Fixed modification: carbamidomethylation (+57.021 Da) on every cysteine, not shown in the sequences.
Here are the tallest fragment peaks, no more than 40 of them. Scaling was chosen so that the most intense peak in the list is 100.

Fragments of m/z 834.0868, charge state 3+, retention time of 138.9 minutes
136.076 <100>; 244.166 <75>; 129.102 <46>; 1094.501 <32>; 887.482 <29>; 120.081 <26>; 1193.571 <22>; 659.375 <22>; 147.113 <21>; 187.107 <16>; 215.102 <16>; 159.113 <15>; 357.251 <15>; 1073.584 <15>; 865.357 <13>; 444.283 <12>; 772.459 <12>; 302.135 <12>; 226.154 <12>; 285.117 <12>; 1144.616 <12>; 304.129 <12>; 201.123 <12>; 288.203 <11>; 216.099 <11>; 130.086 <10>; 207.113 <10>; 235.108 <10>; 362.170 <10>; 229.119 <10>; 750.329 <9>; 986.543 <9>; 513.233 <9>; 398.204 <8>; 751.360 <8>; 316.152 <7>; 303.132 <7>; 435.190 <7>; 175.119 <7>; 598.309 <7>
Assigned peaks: 147.113 [y1], 244.166 [y2], 357.251 [y3], 444.283 [y4], 659.375 [y6], 772.459 [y7], 887.482 [y8], 986.543 [y9], 1073.584 [y10], 1144.616 [y11], 751.360 [b7], 1094.501 [b10], 1193.571 [b11], 129.102 [y1-H2O], 130.086 [y1-NH3], 226.154 [y2-H2O], 159.113 [SV-CO internal], 187.107 [SV internal], 201.123 [SL internal], 207.113 [YA-CO internal], 215.102 [DV internal], 216.099 [SQ internal], 229.119 [LD internal], 235.108 [YA internal], 285.117 [SQS-H2O internal], 302.135 [SVD internal], 303.132 [SQS internal], 316.152 [SLD internal], 435.190 [PSYS internal], 136.076 [immonium Y]
Suggested sequence: KTPSYSSLDDVYASVDLSQSLPK [0.99]
Chemical formula: C110H174N26O40
Precursor error: +0.2 ppm
Intensity explained: 84%
Cleavages seen: 13 of 22
Protein's organism: Proteus mirabilis
Stretches of unproven order: K1-S7, L8-D10, S18-Q19

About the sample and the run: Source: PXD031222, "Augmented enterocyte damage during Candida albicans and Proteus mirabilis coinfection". Species in the dataset: Candida albicans and Proteus mirabilis HI4320. Sample details: strain: HI4320; medium: KBM cell culture medium; treatment: none (unconditioned medium); time: 5 h. Digested with trypsin. Measurements were performed with Q Exactive HF as the instrument.